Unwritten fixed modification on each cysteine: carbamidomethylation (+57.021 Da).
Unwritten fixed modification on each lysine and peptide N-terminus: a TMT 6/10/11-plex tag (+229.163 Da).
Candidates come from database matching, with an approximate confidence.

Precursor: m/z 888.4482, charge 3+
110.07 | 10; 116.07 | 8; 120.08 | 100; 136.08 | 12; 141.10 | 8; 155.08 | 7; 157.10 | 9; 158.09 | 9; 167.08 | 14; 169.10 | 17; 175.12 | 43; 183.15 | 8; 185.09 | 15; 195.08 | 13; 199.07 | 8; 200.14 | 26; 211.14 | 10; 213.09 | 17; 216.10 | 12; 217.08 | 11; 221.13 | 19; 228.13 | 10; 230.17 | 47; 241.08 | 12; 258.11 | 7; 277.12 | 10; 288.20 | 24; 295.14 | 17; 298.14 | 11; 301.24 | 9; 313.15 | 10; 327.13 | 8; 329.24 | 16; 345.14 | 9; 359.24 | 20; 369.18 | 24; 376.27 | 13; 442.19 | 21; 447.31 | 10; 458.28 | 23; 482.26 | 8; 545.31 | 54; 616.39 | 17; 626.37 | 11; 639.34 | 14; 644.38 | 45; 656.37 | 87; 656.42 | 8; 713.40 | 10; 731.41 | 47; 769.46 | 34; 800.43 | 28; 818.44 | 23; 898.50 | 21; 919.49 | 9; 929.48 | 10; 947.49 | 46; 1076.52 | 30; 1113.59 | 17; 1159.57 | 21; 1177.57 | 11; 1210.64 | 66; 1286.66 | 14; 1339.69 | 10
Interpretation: VESVSSEETFEPSQELPAEALR
ID confidence: very strong
Modifications: only the fixed ones | Molecular formula: C112[13C]4H184N27[15N]O43 | Theoretical neutral mass: 2662.3177 Da | Intensity explained: 86% | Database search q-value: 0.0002 | Protein: Glycogenin-2 (GYG2, O15488) | Location: 418-439 | Precursor neutral mass: 2662.323 Da
Fragment assignments:
120.08 → immonium F
141.10 → int. PA-CO
157.10 → int. PS-CO
158.09 → y1-NH3
167.08 → int. PS-H2O
169.10 → int. PA
175.12 → y1
183.15 → int. LP-CO
185.09 → int. PS
199.07 → int. ES-H2O
211.14 → int. LP
216.10 → int. SQ
217.08 → int. ES
230.17 → cleaved tag
258.11 → int. QE
277.12 → int. FE
288.20 → y2
295.14 → int. PSQ-H2O
298.14 → int. PAE
301.24 → a1
313.15 → int. PSQ
327.13 → int. SQE-H2O
329.24 → b1
345.14 → int. SQE
359.24 → y3
369.18 → int. PAEA
442.19 → int. EPSQ
458.28 → b2
482.26 → int. PAEAL
545.31 → b3
616.39 → a4
626.37 → b4-H2O
639.34 → y6-NH3
644.38 → b4
656.37 → y6
713.40 → b5-H2O
731.41 → b5
769.46 → y7
800.43 → b6-H2O
818.44 → b6
898.50 → y8
919.49 → a7
929.48 → b7-H2O
947.49 → b7
1076.52 → b8
1113.59 → y10
1159.57 → b9-H2O
1177.57 → b9
1210.64 → y11
1339.69 → y12

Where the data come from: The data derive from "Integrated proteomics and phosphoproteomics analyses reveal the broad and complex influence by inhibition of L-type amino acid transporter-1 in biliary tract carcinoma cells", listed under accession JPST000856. Taxon: Homo sapiens. The protein sample was treated with trypsin for digestion. Instrument used: Q Exactive.